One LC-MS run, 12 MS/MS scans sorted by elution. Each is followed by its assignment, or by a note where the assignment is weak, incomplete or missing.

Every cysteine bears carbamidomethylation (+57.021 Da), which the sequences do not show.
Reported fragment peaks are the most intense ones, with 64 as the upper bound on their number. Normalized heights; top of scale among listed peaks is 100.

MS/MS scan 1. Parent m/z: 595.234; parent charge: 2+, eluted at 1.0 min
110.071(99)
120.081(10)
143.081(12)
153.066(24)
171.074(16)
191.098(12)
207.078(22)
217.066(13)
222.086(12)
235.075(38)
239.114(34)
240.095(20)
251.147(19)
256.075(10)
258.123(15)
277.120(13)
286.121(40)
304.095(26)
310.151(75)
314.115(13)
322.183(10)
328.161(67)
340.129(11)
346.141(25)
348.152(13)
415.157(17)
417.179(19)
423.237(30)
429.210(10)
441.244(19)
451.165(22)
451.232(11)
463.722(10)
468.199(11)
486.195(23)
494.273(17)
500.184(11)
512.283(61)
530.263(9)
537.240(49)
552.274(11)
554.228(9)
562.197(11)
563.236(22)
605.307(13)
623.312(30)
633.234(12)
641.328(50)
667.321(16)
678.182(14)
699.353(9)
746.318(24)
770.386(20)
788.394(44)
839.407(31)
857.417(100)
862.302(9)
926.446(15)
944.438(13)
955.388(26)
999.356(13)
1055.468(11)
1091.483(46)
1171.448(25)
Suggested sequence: M[+15.9949]SSFT[+79.9663]LS[+79.9663]LK
How sure: likely
Alternative assignments: M[+15.9949]SS[+79.9663]FTLS[+79.9663]LK (long shot)
The peaks do not settle the modification site.
Fragment annotation (first sequence): y7-H3PO4+ at 857.417, b2+ at 235.075, y5-H3PO4+ at 623.312, b3-H2O+ at 304.095, y7+ at 955.388, a2+ at 207.078, b4-H2O+ at 451.165, prec-CH4SO++ at 563.236, y6-H3PO4+ at 770.386, b2-CH4SO+ at 171.074, b2-H2O+ at 217.066, y8-H3PO4+ at 944.438, F immonium at 120.081, y7-H3PO4++ at 429.210

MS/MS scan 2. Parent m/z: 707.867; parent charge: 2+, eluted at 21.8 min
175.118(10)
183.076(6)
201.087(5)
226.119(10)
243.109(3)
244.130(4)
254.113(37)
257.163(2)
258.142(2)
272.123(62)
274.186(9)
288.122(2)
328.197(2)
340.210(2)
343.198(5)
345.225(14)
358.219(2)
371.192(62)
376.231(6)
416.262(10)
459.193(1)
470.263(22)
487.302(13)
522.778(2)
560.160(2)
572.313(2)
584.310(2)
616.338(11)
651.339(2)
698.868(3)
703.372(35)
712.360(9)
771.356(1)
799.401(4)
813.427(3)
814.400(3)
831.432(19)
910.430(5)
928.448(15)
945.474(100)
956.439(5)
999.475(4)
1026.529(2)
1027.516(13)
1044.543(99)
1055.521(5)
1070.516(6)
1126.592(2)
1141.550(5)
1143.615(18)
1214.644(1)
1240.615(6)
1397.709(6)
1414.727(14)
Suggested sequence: [+42.0106]-ASAVVNQSEAAAVR
How sure: near certain
Fragment annotation: y9+ at 945.474, y10+ at 1044.543, b3+ at 272.123, b4+ at 371.192, b3-H2O+ at 254.113, y7+ at 703.372, b5+ at 470.263, y8+ at 831.432, y11+ at 1143.615, b9+ at 928.448, y3+ at 345.225, prec+ at 1414.727, y5+ at 487.302, y10-NH3+ at 1027.516, y6+ at 616.338, y4+ at 416.262, y1+ at 175.118, b7+ at 712.360, y2+ at 274.186, b11+ at 1070.516, b13+ at 1240.615, b2-H2O+ at 183.076, b12+ at 1141.550, a4+ at 343.198, b2+ at 201.087, b9-H2O+ at 910.430, b8+ at 799.401, b10+ at 999.475, a3+ at 244.130, prec-H2O++ at 698.868, NQ internal at 243.109, y8-NH3+ at 814.400, y8-H2O+ at 813.427, y13++ at 651.339, y3-NH3+ at 328.197, y2-NH3+ at 257.163, y11-NH3+ at 1126.592, b6+ at 584.310, y11++ at 572.313, y10-H2O+ at 1026.529, y10++ at 522.778, y12+ at 1214.644

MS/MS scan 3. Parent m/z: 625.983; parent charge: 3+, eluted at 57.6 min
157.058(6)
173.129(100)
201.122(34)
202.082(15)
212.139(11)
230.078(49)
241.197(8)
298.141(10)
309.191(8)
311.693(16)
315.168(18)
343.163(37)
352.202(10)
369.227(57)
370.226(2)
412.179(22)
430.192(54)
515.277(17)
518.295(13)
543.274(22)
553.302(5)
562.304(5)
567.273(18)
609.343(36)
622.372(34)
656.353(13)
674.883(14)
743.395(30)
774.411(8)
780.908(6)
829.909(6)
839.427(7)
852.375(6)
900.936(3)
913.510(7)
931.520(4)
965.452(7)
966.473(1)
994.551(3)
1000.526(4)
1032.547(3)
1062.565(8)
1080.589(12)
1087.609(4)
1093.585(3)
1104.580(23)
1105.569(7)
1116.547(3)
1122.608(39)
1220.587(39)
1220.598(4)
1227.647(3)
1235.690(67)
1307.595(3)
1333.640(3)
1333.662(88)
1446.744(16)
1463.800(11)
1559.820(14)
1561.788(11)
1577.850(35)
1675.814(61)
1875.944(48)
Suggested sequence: SLNDIISSGLSS[+79.9663]PRPPR
How sure: likely
Alternative assignments: SLNDIISSGLS[+79.9663]SPRPPR (long shot); SINDIISSGLS[+79.9663]SPRPPR (long shot)
Fragment annotation (first sequence): a2+ at 173.129, y12+ at 1333.662, y12-H3PO4+ at 1235.690, y15+ at 1675.814, y3+ at 369.227, b4+ at 430.192, ND internal at 230.078, y11-H3PO4+ at 1122.608, y11+ at 1220.587, LND internal at 343.163, y15-H3PO4+ at 1577.850, b2+ at 201.122, y5+ at 622.372, b7+ at 743.395, b4-H2O+ at 412.179, b5+ at 543.274, y10++ at 567.273, b3+ at 315.168, y13+ at 1446.744, y5++ at 311.693, ND-CO internal at 202.082, y13-H3PO4++ at 674.883, b6+ at 656.353, y10-H3PO4++ at 518.295, y14-H3PO4+ at 1463.800, y14+ at 1561.788, b3-NH3+ at 298.141, y3-NH3+ at 352.202, y15-NH3++ at 829.909, b10+ at 1000.526

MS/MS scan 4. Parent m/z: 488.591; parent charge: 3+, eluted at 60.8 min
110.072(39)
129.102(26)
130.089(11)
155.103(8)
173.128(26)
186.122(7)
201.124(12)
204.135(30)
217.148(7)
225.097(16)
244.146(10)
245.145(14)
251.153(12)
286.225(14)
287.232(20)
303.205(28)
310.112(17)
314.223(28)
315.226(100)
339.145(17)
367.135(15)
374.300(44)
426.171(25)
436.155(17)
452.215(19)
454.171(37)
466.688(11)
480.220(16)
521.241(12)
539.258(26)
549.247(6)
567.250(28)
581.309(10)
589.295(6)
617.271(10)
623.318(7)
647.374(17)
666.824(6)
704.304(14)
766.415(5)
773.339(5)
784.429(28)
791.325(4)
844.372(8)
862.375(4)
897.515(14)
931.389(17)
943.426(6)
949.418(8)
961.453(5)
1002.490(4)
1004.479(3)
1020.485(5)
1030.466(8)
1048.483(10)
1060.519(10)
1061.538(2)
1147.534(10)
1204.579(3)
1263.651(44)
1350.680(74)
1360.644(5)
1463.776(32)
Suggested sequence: LSGGDHIHSGTVVGK
How sure: near certain
Fragment annotation: y14+ at 1350.680, y13+ at 1263.651, H immonium at 110.072, y2+ at 204.135, y8+ at 784.429, y3+ at 303.205, b6+ at 567.250, a2+ at 173.128, a6+ at 539.258, y1-H2O+ at 129.102, y7+ at 647.374, GGDH internal at 367.135, y9+ at 897.515, b2+ at 201.124, y2-H2O+ at 186.122, y13-H2O++ at 623.318, b6-H2O+ at 549.247, b10-H2O+ at 943.426, b10+ at 961.453, y8-H2O+ at 766.415

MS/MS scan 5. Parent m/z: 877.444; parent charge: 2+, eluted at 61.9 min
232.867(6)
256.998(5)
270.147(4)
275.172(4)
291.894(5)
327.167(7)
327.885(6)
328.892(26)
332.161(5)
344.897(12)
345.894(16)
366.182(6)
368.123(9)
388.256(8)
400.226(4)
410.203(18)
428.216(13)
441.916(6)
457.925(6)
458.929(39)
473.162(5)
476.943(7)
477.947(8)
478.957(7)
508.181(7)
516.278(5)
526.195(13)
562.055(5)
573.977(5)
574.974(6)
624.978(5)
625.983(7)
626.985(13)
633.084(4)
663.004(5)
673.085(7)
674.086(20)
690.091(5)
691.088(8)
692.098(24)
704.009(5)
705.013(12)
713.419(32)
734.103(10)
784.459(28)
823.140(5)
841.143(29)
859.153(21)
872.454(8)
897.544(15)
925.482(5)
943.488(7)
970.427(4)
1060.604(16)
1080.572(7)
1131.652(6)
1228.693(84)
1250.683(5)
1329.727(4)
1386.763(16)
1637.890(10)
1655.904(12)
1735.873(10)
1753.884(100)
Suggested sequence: S[+79.9663]TVGTPAYIAPEVLQK
How sure: very likely
Alternative assignments: ST[+79.9663]VGTPAYIAPEVLQK (long shot)
The peaks do not settle the modification site.
Fragment annotation (first sequence): prec+ at 1753.884, y11+ at 1228.693, y6+ at 713.419, y7+ at 784.459, y13+ at 1386.763, y9+ at 1060.604, y8+ at 897.544, b5+ at 526.195, b5-H3PO4+ at 428.216, b3+ at 368.123, b9-H3PO4+ at 872.454, y3+ at 388.256, b5-H2O+ at 508.181, b10-H3PO4+ at 943.488, b4-H3PO4+ at 327.167, y10+ at 1131.652, PAY internal at 332.161, b3-H3PO4+ at 270.147, b9+ at 970.427, y12+ at 1329.727, y2+ at 275.172

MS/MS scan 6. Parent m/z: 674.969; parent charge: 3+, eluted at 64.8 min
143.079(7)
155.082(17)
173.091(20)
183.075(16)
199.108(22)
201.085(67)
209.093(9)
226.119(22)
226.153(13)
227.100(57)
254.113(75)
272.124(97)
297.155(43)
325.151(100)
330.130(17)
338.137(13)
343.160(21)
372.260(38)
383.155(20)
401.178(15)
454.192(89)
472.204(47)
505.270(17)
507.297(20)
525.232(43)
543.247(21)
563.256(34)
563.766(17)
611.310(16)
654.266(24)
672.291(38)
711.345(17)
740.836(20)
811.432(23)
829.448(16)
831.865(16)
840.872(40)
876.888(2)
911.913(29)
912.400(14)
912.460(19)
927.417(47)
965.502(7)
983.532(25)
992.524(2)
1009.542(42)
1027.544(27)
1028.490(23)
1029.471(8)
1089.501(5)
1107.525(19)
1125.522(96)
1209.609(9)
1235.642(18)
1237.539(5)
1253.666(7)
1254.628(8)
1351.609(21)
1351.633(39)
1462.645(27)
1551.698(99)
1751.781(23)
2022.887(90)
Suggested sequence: EAAAEAEPEPTTDATS[+79.9663]PKK
How sure: very likely
Alternative assignments: EAAAEAEPEPTTDAT[+79.9663]SPKK (long shot)
The peaks do not settle the modification site.
Fragment annotation (first sequence): b4-H2O+ at 325.151, y14+ at 1551.698, b3+ at 272.124, y10+ at 1125.522, prec+ at 2022.887, b5-H2O+ at 454.192, b3-H2O+ at 254.113, b2+ at 201.085, EP internal at 227.100, y8+ at 927.417, b5+ at 472.204, b6-H2O+ at 525.232, y15++ at 840.872, b7+ at 672.291, y3+ at 372.260, y10++ at 563.256, y17++ at 911.913, y13-H2O+ at 1462.645, y10-H3PO4+ at 1027.544, b7-H2O+ at 654.266, y16+ at 1751.781, PT internal at 199.108, y12+ at 1351.609, b4+ at 343.160, b6+ at 543.247, a2+ at 173.091, y13++ at 740.836, y10-H2O+ at 1107.525, EAE internal at 330.130, y6+ at 711.345, b2-H2O+ at 183.075, y8-H3PO4+ at 829.448, y15-H2O++ at 831.865, PK internal at 226.153, EP-H2O internal at 209.093, y11-NH3+ at 1237.539

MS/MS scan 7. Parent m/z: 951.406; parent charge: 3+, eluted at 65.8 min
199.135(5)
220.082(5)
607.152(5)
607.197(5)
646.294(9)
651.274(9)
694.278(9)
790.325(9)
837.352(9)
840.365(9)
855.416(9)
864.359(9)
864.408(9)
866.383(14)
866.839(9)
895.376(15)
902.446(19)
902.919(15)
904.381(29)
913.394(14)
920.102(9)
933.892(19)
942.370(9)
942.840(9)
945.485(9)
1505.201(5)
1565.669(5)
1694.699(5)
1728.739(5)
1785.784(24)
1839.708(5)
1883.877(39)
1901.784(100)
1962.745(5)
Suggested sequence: not identified

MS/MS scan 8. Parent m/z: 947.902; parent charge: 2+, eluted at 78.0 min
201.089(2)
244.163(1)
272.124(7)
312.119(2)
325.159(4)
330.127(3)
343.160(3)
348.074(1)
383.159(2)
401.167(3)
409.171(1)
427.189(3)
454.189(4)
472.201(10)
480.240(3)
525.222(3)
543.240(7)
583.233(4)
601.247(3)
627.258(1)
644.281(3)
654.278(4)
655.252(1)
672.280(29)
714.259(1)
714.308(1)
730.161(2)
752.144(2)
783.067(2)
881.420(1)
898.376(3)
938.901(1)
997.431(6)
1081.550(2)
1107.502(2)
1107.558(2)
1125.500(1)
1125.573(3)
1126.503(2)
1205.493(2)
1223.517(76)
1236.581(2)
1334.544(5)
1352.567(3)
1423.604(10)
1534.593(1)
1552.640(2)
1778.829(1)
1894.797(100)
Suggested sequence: EAAAEAEPEPTTDATS[+79.9663]PK
How sure: likely
Alternative assignments: EAAAEAEPEPTTDAT[+79.9663]SPK (long shot); EAAAEAEPEPTT[+79.9663]DATSPK (long shot)
The peaks do not settle the modification site.
Fragment annotation (first sequence): prec+ at 1894.797, y11+ at 1223.517, b7+ at 672.280, y13+ at 1423.604, b5+ at 472.201, b6+ at 543.240, b3+ at 272.124, y9+ at 997.431, y12-H2O+ at 1334.544, b5-H2O+ at 454.189, b7-H2O+ at 654.278, y12+ at 1352.567, b6-H2O+ at 525.222, b4+ at 343.160, AEAE internal at 401.167, b9+ at 898.376, EAE internal at 330.127, y11-H2O+ at 1205.493, b2+ at 201.089, EAE-H2O internal at 312.119, y14+ at 1552.640, prec-H2O++ at 938.901, y2+ at 244.163

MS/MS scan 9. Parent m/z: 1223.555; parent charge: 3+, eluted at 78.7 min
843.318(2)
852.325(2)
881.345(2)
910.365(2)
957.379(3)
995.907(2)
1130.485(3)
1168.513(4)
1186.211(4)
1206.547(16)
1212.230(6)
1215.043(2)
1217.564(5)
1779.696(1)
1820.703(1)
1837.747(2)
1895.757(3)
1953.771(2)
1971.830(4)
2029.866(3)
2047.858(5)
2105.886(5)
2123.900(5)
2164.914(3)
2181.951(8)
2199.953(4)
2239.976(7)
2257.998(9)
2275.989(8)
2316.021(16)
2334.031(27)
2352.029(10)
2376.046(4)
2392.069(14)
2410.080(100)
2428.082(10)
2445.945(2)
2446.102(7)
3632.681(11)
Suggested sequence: no peptide assigned

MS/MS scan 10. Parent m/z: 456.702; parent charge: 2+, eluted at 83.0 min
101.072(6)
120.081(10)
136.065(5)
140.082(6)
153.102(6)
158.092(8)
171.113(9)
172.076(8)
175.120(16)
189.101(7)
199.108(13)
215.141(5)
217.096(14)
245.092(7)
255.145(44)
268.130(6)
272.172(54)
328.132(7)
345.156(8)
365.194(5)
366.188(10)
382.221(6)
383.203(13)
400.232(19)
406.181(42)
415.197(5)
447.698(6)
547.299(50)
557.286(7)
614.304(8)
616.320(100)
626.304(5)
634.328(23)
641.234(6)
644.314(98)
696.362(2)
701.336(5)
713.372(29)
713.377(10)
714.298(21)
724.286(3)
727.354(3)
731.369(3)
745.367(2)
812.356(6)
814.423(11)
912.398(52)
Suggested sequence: TPS[+79.9663]FQPR
How sure: near certain
Fragment annotation: y5-H3PO4+ at 616.320, y2+ at 272.172, prec+ at 912.398, y4+ at 547.299, y2-NH3+ at 255.145, y6++ at 406.181, y6-H3PO4+ at 713.372, y5+ at 714.298, y3+ at 400.232, y1+ at 175.120, b2+ at 199.108, y3-NH3+ at 383.203, F immonium at 120.081, a2+ at 171.113, y1-NH3+ at 158.092, Q immonium at 101.072, y3-H2O+ at 382.221, b5+ at 641.234, b3-H3PO4+ at 268.130, prec-H2O++ at 447.698, b4-H3PO4+ at 415.197

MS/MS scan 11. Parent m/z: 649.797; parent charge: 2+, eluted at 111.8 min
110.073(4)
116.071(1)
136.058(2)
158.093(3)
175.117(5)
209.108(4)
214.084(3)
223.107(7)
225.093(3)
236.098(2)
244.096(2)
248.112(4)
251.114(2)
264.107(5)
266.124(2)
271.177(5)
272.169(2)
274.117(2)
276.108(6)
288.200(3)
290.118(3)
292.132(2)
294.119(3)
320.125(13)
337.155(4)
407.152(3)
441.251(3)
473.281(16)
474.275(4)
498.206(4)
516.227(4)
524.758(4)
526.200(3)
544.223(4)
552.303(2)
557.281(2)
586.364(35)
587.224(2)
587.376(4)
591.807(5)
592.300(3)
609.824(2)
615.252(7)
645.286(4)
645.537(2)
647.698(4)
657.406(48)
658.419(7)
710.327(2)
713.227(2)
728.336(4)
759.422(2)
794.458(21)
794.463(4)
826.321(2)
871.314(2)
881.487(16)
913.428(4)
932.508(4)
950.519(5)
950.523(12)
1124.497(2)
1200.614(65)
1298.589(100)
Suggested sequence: SYS[+79.9663]SHALGQLR
How sure: likely
Alternative assignments: S[+79.9663]YSSHALGQLR (long shot)
The peaks do not settle the modification site.
Fragment annotation (first sequence): prec+ at 1298.589, y6+ at 657.406, y5+ at 586.364, y8+ at 881.487, y4+ at 473.281, b3-H3PO4+ at 320.125, b6-H3PO4+ at 615.252, a2+ at 223.107, y9-H3PO4+ at 950.519, y1+ at 175.117, y2-NH3+ at 271.177, H immonium at 110.073, y7+ at 794.463, b9-H3PO4+ at 913.428, b5-H3PO4+ at 544.223, y9++ at 524.758, b7-H3PO4+ at 728.336, y2+ at 288.200, b4-H3PO4+ at 407.152, y1-NH3+ at 158.093, y8++ at 441.251, b7+ at 826.321, b6+ at 713.227, b10+ at 1124.497

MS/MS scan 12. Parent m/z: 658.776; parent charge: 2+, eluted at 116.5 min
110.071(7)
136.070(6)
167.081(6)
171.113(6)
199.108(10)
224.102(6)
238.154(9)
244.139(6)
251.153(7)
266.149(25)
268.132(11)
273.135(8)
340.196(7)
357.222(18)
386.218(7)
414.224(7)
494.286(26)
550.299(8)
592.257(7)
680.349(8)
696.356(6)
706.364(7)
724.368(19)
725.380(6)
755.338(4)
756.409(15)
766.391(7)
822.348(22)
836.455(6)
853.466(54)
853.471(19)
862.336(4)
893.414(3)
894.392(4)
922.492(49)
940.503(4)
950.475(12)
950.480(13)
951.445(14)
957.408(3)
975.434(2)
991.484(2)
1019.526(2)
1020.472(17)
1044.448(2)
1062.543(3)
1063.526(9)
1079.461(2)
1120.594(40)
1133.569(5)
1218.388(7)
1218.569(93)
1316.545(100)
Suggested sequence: TPS[+79.9663]PVYHLS[+79.9663]R
How sure: likely
Alternative assignments: T[+79.9663]PSPVYHLS[+79.9663]R (long shot)
The peaks do not settle the modification site.
Fragment annotation (first sequence): prec+ at 1316.545, y7-H3PO4+ at 853.466, y4-H3PO4+ at 494.286, y3-H3PO4+ at 357.222, y8-H3PO4+ at 1020.472, y6-H3PO4+ at 756.409, y7+ at 951.445, b3-H3PO4+ at 268.132, b2+ at 199.108, H immonium at 110.071, y4+ at 592.257, y2-H3PO4+ at 244.139, a2+ at 171.113, y5+ at 755.338, b7+ at 862.336, b8-H2O+ at 957.408, b8+ at 975.434, b9-H3PO4+ at 1044.448

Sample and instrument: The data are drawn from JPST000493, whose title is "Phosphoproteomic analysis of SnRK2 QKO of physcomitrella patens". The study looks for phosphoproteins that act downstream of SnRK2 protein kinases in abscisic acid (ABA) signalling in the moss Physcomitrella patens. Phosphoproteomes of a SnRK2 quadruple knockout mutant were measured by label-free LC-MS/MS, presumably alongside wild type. Experimental condition: organism: Physcomitrella patens. The proteins had been digested by trypsin. Note that the instrument was TripleTOF 5600.